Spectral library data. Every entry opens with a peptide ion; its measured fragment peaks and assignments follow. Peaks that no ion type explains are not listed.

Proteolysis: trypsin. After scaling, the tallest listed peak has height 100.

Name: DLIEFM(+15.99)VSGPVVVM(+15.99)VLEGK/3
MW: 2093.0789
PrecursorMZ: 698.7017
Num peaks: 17
147.113 9 y(1)+
201.124 100 a(2)+
204.135 11 y(2)+
215.140 7 internal-IE-CO
229.119 32 b(2)+
243.134 5 internal-IE
315.164 7 y(3)-H2O+
333.178 13 y(3)+
342.203 20 b(3)+
446.261 7 y(4)+
471.246 7 b(4)+
537.235 7 internal-IEFM(+15.99)
545.329 11 y(5)+
692.363 31 y(6)+
791.434 35 y(7)+
890.502 26 y(8)+
1230.680 11 y(12)+
Match confidence: 99%

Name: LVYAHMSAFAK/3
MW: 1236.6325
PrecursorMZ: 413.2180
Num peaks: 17
86.096 100 imm(L/I)
110.071 18 imm(H)
120.081 17 imm(F)
129.102 12 y(1)-H2O+
130.086 10 y(1)-NH3+
136.076 13 imm(Y)
147.113 8 y(1)+
185.165 14 a(2)+
209.103 2 internal-AH
213.160 1 b(2)+
218.149 5 y(2)+
269.105 2 internal-HM
365.217 1 y(3)+
372.166 2 internal-YAH
523.287 2 y(5)+
654.324 6 y(6)+
791.389 1 y(7)+
Match confidence: 99%

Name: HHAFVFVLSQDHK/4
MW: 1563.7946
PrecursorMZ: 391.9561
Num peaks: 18
110.071 18 imm(H)
120.081 100 imm(F)
129.102 24 y(1)-H2O+
130.086 5 y(1)-NH3+
147.113 12 y(1)+
219.149 22 internal-FV-CO
247.145 10 internal-FV
266.160 4 y(2)-H2O+
275.125 21 b(2)+
284.172 14 y(2)+
328.151 20 b(3)-H2O+
346.162 10 b(3)+
468.183 3 internal-SQDH
493.231 15 b(4)+
592.302 14 b(5)+
614.286 17 y(5)+
727.374 13 y(6)+
739.368 9 b(6)+
Match confidence: 99%

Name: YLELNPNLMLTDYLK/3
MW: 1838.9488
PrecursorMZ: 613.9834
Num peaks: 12
147.110 19 y(1)+
260.194 22 y(2)+
380.147 32 internal-TDY
406.194 35 b(3)+
423.263 29 y(3)+
519.291 21 b(4)+
538.296 18 y(4)+
639.339 63 y(5)+
752.422 100 y(6)+
883.471 92 y(7)+
957.490 23 b(8)+
996.527 38 y(8)+
Match confidence: 99%